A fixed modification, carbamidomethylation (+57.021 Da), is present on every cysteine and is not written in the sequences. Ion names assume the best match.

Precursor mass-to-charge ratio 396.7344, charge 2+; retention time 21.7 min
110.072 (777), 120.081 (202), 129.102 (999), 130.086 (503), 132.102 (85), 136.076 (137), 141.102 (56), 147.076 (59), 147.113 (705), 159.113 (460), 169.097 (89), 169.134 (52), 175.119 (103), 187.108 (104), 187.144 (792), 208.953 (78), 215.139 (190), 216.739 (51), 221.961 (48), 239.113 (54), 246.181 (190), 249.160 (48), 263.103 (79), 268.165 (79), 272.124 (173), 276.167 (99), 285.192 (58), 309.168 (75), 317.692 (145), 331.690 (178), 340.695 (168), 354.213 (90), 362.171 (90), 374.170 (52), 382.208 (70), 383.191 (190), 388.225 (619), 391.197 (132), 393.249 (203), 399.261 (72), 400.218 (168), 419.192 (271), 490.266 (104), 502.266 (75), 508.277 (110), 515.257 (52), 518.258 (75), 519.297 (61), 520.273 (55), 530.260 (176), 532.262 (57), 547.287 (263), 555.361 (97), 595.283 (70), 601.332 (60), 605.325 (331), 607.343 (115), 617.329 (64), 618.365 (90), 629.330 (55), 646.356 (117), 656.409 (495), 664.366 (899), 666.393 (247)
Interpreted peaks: {"120.081": "F immonium", "129.102": "y1-H2O", "130.086": "y1-NH3", "147.113": "y1", "169.097": "b2-NH3", "246.181": "y2", "268.165": "b3-NH3", "272.124": "int(GVD)", "285.192": "b3", "362.171": "int(VDF)", "382.208": "b4-H2O", "383.191": "b4-NH3", "388.225": "parent-NH3^2", "393.249": "y3", "400.218": "b4", "419.192": "int(GVDF)", "490.266": "y4-H2O", "508.277": "y4", "530.260": "b5-NH3", "547.287": "b5", "607.343": "y5", "618.365": "a6", "629.330": "b6-NH3", "646.356": "b6", "664.366": "y6"}
Possible sequences:
1. KGVDFVK	almost certain, 99%
Chemical formula: C37H61N9O10
Precursor error: +0.1 ppm
Matched intensity: 52%
Backbone bonds with an ion: 6 of 6
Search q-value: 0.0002
Observed mass: 791.454 Da
Order not shown by the fragments: none

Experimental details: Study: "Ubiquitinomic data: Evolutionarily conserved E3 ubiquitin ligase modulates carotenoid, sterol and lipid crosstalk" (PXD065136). The origin of the sample is Phaffia rhodozyma. Sample conditions: strain: CBS 6938; material: cells; time: 12 h culture; extract: K-ε-GG ubiquitin remnant peptide enrichment. Proteolytic enzyme: trypsin. Instrument and fragmentation method: Q Exactive HF-X, HCD.